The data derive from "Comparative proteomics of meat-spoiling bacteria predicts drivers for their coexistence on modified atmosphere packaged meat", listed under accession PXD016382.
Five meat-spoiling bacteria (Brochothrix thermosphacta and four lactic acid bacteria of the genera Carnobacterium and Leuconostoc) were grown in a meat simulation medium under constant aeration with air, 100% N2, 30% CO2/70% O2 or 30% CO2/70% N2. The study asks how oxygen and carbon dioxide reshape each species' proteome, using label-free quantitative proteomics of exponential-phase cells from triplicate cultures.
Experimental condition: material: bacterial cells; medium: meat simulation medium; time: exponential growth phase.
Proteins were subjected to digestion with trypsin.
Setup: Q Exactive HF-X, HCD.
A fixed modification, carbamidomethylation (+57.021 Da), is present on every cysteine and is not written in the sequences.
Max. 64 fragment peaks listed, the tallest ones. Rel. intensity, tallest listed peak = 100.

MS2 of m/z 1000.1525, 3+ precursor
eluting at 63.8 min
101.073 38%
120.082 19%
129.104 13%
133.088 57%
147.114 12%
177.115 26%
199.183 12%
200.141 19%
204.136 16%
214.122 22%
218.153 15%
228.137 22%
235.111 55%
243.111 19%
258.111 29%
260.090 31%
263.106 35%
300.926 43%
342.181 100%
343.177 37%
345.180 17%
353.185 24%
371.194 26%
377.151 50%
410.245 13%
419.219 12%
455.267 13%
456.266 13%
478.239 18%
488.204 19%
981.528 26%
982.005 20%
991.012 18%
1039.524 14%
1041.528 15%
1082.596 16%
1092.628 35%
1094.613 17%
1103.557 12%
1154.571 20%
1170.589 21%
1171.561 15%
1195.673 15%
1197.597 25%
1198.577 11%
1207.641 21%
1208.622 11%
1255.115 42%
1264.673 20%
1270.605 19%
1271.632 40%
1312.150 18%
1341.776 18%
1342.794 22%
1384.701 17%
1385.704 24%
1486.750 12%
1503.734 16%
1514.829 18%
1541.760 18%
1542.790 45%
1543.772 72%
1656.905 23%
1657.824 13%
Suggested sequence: DFNLDSTEDFVIVAHQDSDNLTLFSR
Confidence: 60%
Also possible: none close
Ions assigned: 101.07 Imm-Q; 120.08 Imm-F; 235.11 a2; 263.11 b2; 377.15 b3; 981.53 y17(2+); 1103.56 y19(2+); 1197.60 y21(2+); 1255.12 y22(2+); 1503.73 y13